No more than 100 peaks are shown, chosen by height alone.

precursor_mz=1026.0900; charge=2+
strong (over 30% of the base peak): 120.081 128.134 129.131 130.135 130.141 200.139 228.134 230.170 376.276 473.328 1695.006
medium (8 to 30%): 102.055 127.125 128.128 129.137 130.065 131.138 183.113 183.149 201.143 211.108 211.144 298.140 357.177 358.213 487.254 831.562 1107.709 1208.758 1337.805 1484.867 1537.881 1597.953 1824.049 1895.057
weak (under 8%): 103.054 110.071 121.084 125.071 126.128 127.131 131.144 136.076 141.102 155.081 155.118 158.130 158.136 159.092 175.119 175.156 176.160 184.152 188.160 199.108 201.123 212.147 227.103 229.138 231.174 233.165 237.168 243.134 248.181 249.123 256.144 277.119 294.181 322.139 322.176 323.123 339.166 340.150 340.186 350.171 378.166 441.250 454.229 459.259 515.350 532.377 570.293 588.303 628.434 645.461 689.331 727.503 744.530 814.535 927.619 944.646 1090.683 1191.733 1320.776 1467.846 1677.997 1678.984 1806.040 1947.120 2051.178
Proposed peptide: NLEPLFETYLSVLRK[+229.1629], 99%
PTMs: a TMT 6/10/11-plex tag on K15 | Formula: C93[13C]4H156N21[15N]O26 | Share of listed intensity explained: 85% | Cleavages seen: 13 of 14 | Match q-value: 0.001 | Protein: Keratin, type II cytoskeletal 4 (KRT4, P19013) | Protein positions: 183-197 | Taxon: Homo sapiens | Precursor neutral mass: 2050.165 Da | Residues the ladder does not order: N1-L2
Fragment assignments: 129.131 = tag reporter, 1695.006 = y12, 200.139 = a2, 130.141 = tag reporter, 228.134 = b2, 230.170 = intact tag, 128.134 = tag reporter, 376.276 = y1, 120.081 = imm F, 130.135 = tag reporter, 357.177 = b3, 1484.867 = y10, 1208.758 = y8, 211.144 = int. PL, 183.149 = int. PL-CO, 1337.805 = y9, 127.125 = tag reporter, 128.128 = tag reporter, 129.137 = tag reporter, 211.108 = b2-NH3, 131.138 = tag reporter, 183.113 = int. LS-H2O, 102.055 = imm E, 1107.709 = y7, 1824.049 = y13, 1597.953 = y11, 358.213 = int. PLF, 201.143 = a2 13C, 487.254 = int. EPLF, 831.562 = y5, 340.150 = b3-NH3, 944.646 = y6, 1806.040 = y13-H2O, 2051.178 = precursor, 277.119 = int. FE, 229.138 = b2 13C, 814.535 = y5-NH3, 126.128 = tag reporter, 628.434 = y3-NH3, 1320.776 = y9-NH3, 127.131 = tag reporter, 227.103 = int. EP, 1467.846 = y10-NH3, 231.174 = intact tag 13C, 927.619 = y6-NH3, 339.166 = b3-H2O, 1191.733 = y8-NH3, 454.229 = b4, 136.076 = imm Y, 243.134 = int. LE, 121.084 = imm F 13C, 1090.683 = y7-NH3, 212.147 = int. PL 13C, 322.176 = int. LEP-H2O, 340.186 = int. LEP, 744.530 = y4, 199.108 = int. EP-CO, 515.350 = y2-NH3, 201.123 = int. LS, 645.461 = y3, 131.144 = tag reporter, 588.303 = int. PLFET, 184.152 = int. PL-CO 13C, 532.377 = y2, 727.503 = y4-NH3, 378.166 = int. FET, 249.123 = int. FE-CO

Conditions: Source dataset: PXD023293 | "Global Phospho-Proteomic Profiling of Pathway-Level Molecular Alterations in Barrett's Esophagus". The origin of the sample is Homo sapiens. Recorded for this sample: material: esophageal biopsy; multiplexed: Barrett's esophagus, paired adjacent normal and non-Barrett's control biopsies. The proteins were cleaved with trypsin. MS/MS acquired on Q Exactive HF-X. Fragment m/z values are singly charged equivalents where a charge could be assigned, and as recorded otherwise.